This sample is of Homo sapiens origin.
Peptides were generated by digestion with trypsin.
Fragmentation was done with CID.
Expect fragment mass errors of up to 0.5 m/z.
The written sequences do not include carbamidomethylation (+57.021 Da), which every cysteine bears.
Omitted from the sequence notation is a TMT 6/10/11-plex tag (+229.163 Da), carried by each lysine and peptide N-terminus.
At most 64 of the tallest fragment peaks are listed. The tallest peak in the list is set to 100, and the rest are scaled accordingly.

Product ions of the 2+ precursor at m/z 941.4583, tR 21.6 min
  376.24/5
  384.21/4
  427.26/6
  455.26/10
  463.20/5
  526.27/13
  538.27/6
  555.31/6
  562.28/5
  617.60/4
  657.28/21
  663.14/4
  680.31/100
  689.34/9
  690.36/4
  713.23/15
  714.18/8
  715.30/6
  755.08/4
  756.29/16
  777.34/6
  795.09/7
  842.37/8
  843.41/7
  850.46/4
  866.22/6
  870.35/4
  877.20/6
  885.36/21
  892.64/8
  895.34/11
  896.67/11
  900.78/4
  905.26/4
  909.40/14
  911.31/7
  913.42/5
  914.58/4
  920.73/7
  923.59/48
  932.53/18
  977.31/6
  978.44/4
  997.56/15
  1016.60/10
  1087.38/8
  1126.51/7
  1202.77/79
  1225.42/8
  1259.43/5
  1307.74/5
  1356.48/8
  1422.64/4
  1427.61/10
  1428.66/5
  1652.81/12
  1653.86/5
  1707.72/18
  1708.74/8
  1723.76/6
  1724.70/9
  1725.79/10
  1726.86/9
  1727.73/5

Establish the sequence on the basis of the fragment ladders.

A precursor at m/z 941.4583 with charge 2+ means a neutral mass of 1880.902 Da.

y series, C-terminal residue first, counted from water plus a proton (19.018):
y 680.31: +661.29 = an open gap
y 866.22: +185.91 = perhaps W, or A + D, or E + G, or S + V (order unknown)
y 997.56: +131.34 = M
y 1126.51: +128.95 = E
y 1225.42: +98.91 = V
y 1356.48: +131.06 = M
y 1427.61: +71.13 = A
Step from the last y ion to MH+: 454.30 = perhaps P + Q, after taking off the terminal +229.16 (order unknown)

b series (read from the N-terminus; start 1.007, a proton):
b2 384.21: +383.20 = perhaps G + P, after taking off the terminal +229.16 (order unknown)
b3 455.26: +71.05 = A
b4 526.27: +71.01 = A
b5 657.28: +131.01 = M
b6 756.29: +99.01 = V
b7 885.36: +129.07 = E
b8 1016.60: +131.24 = M
b9 1087.38: +70.78 = A
b10 1202.77: +115.39 = D
b11 1259.43: +56.66 = G
b12 1422.64: +163.21 = Y
b 1707.72: +285.08 = perhaps E + R, or V + W (order unknown)
Gap between the last b ion and the whole peptide (MH+, less water): 156.18 = R

What the steps support is {383.20}AAMVEMADGY{285.08}R; they leave the rest open.

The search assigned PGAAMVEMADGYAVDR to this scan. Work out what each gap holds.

- (tmt)-PG: calculated 383.237, observed 383.20
- AVD: calculated 285.132, observed 285.08
Calculated mass 1880.896 Da; observed 1880.902 Da.

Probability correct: 99%
Fragment ions: b2 = 384.21 | a3 = 427.26 | b3 = 455.26 | b4 = 526.27 | b5 = 657.28 | y6-NH3 = 663.14 | y6 = 680.31 | b6 = 756.29 | y7-H2O = 777.34 | y8 = 866.22 | b7 = 885.36 | prec-H2O^2 = 932.53 | y9 = 997.56 | b8 = 1016.60 | b9 = 1087.38 | y10 = 1126.51 | b10 = 1202.77 | y11 = 1225.42 | b11 = 1259.43 | y12 = 1356.48 | b12 = 1422.64 | y13 = 1427.61 | y13+i = 1428.66 | b15 = 1707.72 | b15+i = 1708.74